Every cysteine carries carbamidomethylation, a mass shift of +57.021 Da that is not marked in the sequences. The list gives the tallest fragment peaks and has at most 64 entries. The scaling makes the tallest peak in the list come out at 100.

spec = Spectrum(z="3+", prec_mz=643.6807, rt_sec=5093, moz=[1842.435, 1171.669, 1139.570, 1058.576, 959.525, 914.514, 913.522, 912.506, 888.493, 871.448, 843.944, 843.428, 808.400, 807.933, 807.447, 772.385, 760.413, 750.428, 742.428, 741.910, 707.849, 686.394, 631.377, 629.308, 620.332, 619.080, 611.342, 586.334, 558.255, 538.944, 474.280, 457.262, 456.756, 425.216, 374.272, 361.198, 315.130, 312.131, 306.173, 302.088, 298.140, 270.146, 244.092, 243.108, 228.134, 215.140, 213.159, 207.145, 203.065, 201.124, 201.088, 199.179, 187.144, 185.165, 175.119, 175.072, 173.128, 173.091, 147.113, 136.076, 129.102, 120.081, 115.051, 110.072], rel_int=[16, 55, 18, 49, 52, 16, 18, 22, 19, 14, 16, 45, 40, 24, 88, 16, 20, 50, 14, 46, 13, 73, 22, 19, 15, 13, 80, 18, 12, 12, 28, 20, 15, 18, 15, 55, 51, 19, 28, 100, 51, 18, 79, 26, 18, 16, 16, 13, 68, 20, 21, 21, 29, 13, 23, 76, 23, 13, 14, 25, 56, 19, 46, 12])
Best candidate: DSLNQSIIVAQEAADKVK, secure, 99%
PTMs: none
Chemical formula: C82H141N23O30
Calculated mass: 1928.0215 Da
Bond coverage: 12 of 17
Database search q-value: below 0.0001
Organism: Liquorilactobacillus hordei
Precursor neutral mass: 1928.020 Da
Labelled peaks:
y1-18 129.102
y1 147.113
a2 175.072
b2 203.065
b3-18 298.140
y3 374.272
b5 558.255
y11^2 586.334
y6 631.377
y13^2 686.394
y14-17^2 741.910
y14^2 750.428
y7 760.413
y15^2 807.447
b8 871.448
y8 888.493
y9 959.525
y10 1058.576
y11 1171.669

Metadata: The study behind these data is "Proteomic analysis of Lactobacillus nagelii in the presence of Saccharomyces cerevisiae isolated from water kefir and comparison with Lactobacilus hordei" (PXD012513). Sample details: organism: Liquorilactobacillus hordei; strain: TMW 1.1822; material: whole culture cells; treatment: none (single culture); time: 10 hour; medium: water kefir medium. Digestion was done with trypsin. Acquired on Q Exactive HF with HCD.